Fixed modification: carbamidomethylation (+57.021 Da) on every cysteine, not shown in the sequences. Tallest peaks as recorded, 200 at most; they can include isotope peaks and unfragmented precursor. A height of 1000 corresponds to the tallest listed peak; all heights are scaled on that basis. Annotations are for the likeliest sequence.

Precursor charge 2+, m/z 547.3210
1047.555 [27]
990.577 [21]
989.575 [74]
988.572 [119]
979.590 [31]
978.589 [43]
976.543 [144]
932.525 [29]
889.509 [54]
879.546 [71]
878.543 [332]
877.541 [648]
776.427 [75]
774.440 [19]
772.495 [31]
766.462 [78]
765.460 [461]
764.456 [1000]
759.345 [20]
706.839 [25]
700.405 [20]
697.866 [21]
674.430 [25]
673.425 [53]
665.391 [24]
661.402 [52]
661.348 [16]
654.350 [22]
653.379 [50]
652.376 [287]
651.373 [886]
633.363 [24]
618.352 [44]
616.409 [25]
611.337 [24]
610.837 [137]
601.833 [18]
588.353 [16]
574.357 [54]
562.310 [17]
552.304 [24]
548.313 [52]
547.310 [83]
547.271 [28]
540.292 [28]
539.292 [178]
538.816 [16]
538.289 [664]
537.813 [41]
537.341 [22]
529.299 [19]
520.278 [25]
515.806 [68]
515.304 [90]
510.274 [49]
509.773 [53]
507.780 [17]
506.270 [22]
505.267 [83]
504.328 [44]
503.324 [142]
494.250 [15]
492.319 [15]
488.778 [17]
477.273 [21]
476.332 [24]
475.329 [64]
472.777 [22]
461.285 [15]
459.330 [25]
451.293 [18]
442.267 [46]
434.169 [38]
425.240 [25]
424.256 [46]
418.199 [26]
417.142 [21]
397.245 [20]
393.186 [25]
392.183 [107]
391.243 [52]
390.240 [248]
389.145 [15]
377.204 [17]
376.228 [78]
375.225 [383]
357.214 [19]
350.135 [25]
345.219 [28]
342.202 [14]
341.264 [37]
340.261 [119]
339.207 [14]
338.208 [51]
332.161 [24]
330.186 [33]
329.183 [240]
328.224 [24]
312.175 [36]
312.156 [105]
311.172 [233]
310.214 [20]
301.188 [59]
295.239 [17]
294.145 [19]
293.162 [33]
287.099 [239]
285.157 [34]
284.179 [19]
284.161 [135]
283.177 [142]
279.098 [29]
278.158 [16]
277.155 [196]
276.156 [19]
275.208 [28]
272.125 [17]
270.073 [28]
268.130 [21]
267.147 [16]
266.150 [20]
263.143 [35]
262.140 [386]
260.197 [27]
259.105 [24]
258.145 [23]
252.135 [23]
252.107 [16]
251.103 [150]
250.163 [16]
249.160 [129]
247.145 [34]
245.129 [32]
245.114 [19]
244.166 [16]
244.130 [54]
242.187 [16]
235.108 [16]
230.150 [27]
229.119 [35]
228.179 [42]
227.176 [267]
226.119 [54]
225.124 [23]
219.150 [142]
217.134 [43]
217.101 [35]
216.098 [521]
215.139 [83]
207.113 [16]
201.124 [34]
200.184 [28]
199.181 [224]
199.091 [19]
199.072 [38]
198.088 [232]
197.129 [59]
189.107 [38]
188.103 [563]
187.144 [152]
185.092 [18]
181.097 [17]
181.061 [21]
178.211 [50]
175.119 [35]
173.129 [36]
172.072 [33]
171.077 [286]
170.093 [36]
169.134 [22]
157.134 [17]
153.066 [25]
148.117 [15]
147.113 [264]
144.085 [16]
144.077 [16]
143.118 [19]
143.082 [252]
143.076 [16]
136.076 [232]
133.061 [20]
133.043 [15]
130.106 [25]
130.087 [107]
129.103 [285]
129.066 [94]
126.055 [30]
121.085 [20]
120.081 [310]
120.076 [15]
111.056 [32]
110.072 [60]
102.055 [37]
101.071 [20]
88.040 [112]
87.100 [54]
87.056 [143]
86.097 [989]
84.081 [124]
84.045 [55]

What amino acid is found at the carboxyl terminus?
That is lysine (K).

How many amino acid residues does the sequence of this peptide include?
9 residues.

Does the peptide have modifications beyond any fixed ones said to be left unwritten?
Yes (deamidation on N7).

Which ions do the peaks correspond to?
147.113 is y(1), 260.197 is y(2), 375.225 is y(3), 538.289 is y(4), 651.373 is y(5), 129.103 is y(1)-H2O, 130.087 is y(1)-NH3, 242.187 is y(2)-H2O, 357.214 is y(3)-H2O, 520.278 is y(4)-H2O, 392.183 is IYN(+0.98) internal, 505.267 is IYN(+0.98)L internal, 84.081 is immonium K-NH3, 86.097 is immonium L/I, 136.076 is immonium Y, 87.100 is immonium L/I isotope, 130.106 is y(1)-H2O isotope, 148.117 is y(1) isotope, 376.228 is y(3) isotope, 393.186 is IYN(+0.98) internal isotope, 506.270 is IYN(+0.98)L internal isotope, 539.292 is y(4) isotope, 540.292 is y(4) 2nd isotope, 652.376 is y(5) isotope, 653.379 is y(5) 2nd isotope

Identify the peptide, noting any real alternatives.
KRSAIYN(+0.98)LK [very strong, 99%]

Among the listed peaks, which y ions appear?
y1, y2, y3, y4 and y5.